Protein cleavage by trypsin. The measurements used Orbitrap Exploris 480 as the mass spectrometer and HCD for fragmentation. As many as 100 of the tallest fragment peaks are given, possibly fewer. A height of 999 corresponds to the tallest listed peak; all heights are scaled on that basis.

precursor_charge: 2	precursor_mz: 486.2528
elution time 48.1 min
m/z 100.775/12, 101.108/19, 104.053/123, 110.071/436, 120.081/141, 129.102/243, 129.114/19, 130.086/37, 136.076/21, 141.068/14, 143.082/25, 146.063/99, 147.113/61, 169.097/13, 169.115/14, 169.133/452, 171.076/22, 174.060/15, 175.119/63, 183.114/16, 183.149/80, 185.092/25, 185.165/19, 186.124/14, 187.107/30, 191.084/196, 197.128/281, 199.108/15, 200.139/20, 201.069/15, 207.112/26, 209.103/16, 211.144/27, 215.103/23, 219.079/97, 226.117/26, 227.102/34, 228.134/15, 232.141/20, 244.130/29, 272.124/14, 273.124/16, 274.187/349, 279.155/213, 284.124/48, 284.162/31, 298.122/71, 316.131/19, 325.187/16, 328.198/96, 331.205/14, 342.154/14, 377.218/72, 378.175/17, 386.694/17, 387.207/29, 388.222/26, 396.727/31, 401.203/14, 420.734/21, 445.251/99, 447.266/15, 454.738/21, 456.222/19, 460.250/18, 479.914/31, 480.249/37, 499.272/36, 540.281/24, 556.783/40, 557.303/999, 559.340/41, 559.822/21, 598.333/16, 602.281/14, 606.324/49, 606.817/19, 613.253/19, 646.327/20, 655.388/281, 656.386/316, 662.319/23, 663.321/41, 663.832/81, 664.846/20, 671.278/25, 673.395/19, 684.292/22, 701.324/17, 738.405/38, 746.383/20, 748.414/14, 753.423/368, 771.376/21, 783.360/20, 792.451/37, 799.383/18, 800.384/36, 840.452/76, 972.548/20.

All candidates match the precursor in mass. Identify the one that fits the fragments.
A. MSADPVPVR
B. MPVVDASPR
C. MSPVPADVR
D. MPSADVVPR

Choice C (MSPVPADVR).

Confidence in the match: 99%
Peak labels: 104.05 Imm-M, 129.11 Imm-R, 175.12 y(1), 191.08 a(2), 201.07 b(2)-H2O, 219.08 b(2), 274.19 y(2), 279.16 y(5)++, 284.12 int. PAD, 284.16 int. SPV, 298.12 b(3)-H2O, 316.13 b(3), 377.22 y(7)++, 420.73 y(8)++, 460.25 y(4), 540.28 y(5)-NH3, 557.30 y(5), 753.42 y(7), 840.45 y(8)